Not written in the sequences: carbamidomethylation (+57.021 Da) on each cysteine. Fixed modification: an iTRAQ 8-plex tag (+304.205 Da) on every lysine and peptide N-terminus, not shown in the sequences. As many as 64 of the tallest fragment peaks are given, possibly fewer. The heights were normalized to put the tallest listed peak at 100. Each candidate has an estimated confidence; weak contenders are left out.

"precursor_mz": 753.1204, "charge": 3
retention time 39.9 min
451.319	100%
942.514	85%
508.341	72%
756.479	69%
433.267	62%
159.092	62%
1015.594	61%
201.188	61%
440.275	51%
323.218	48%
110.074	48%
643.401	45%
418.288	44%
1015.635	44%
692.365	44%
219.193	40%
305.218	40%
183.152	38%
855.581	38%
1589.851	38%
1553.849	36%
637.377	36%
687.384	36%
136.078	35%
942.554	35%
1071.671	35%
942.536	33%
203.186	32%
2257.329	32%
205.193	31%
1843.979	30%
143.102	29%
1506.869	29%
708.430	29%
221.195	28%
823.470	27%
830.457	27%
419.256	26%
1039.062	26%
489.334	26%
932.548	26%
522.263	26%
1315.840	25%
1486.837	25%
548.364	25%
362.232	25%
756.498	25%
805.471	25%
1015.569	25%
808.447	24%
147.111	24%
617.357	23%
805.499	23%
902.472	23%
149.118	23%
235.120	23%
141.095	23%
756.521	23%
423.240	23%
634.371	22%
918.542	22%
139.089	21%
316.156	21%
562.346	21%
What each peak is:
110.074: immonium H
362.232: b1
423.240: y4(2+)
433.267: b2
451.319: y1
562.346: y2-17
643.401: b4
708.430: y3
756.498: b5
942.536: y5
1071.671: b8-18
1315.840: b10
Suggested sequence: GAPLIVFSLLPHEQK
Confidence: 99%
Close rivals: none in contention
PTMs: only the fixed ones
Error: -2.7 ppm
Backbone bonds with an ion: 8 of 14
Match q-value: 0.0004
From protein: Pre-rRNA-processing protein TSR1 homolog (TSR1, A0ABI8AI66)
Species: Felis catus
Precursor neutral mass: 2256.339 Da
Residues the ladder does not order: P3-L4, V6-L10, E13-Q14

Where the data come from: The sample is from Felis catus. Sample details: time: 7 days post-infection. The digesting enzyme was trypsin. What were the spectra measured on? TripleTOF 5600.